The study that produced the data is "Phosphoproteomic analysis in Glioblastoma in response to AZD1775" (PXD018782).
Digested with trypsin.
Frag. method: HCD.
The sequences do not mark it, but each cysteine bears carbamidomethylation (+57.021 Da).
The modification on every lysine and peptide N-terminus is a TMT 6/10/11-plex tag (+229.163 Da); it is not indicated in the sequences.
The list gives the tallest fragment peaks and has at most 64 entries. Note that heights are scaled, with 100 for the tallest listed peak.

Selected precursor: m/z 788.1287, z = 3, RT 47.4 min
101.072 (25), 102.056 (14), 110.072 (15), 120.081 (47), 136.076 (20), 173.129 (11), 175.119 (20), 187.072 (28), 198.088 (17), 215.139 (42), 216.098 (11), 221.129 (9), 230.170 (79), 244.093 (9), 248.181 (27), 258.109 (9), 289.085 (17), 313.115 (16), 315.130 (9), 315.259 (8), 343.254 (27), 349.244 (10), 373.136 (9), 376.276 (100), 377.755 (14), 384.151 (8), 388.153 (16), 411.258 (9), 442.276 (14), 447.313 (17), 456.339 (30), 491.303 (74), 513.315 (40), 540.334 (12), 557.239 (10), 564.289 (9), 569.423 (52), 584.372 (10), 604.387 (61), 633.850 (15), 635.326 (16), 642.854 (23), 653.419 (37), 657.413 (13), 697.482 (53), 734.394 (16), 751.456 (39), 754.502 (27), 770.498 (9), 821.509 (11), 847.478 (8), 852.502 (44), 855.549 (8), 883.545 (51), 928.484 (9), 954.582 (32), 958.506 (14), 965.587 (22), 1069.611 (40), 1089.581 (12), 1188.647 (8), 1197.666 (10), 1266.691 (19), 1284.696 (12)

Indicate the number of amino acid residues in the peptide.
17 residues long.

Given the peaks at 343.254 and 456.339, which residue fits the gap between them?
The gap amounts to 113.085; the matching residue is leucine or isoleucine (L/I) at residue mass 113.084.

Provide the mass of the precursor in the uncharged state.
2361.364 Da. Working: subtract the proton mass 1.00728 from the m/z, then multiply by 3.

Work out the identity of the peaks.
y1+ +K	376.28
y2+ +D	491.30
y3+ +I	604.39
y4+ +F	751.46
y5+ +T	852.50
y6+ +L	965.59
b1+ +L	343.25
b2+ +L	456.34
b3+ +L	569.42
b4+ +Q	697.48
b5+ +G	754.50
b6+ +E	883.55
b7+ +A	954.58
b8+ +D	1069.61
b9+ +Q	1197.67
b10+ +S	1284.70
b10-H2O+	1266.69
a1+	315.26
a6+	855.55
int(GE)	187.07
int(QS-H2O)	198.09
int(LT)	215.14
int(QS)	216.10
int(DQ)	244.09
int(GEA)	258.11
int(QGE)	315.13
int(GEAD)	373.14
imm Q	101.07
imm E	102.06
imm F	120.08
cleaved tag	230.17

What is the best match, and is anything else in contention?
LLLQGEADQSLLTFIDK (confidence 0.99)

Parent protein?
DNA-dependent protein kinase catalytic subunit (PRKDC, P78527), residues 3051 to 3067.

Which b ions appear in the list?
b1, b2, b3, b4, b5, b6, b7, b8, b9 and b10.

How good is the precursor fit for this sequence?
m/z calculated: 788.1260. Resulting error: +3.5 ppm.

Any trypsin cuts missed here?
None present.